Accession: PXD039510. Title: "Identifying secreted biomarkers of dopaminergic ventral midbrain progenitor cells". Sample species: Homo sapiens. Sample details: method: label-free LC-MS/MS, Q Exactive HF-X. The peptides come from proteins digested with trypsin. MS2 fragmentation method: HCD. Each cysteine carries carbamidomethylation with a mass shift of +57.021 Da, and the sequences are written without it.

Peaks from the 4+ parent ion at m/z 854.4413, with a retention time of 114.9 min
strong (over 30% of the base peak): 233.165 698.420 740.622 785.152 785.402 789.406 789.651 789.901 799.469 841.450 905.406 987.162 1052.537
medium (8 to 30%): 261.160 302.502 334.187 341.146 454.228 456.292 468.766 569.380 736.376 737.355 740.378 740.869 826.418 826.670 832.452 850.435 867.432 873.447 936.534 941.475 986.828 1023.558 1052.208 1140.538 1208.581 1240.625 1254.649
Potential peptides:
* IFPVHWQFGQLDQHPIDGYLSHTELAPLR: 0.90
Share of listed intensity explained: 63%; Bonds covered: 11 of 28; Source protein: SPARC (SPARC, P09486); Residues: 228-256; Observed mass: 3413.736 Da; Peptide ends: one end was not made by the enzyme; Residues the ladder does not order: I1-F2, P3-V4, H5-Q10, L11-H14, P15-I16, D17-L20, A26-R29
Peak assignments: y4 at 456.292; y5 at 569.380; y6 at 698.420; y7 at 799.469; y8 at 936.534; y8^2+ at 468.766; y9 at 1023.558; y13^2+ at 736.376; y15^2+ at 841.450; y25^3+ at 986.828; y27^3+ at 1052.208; y27^4+ at 789.406; b2 at 261.160; b10 at 1240.625; b14^2+ at 867.432; b25^3+ at 987.162; y15-18^2+ at 832.452; b13-18^2+ at 789.901; a2 at 233.165; PVH internal at 334.187; y27^4+ isotope at 789.651; y27^3+ isotope at 1052.537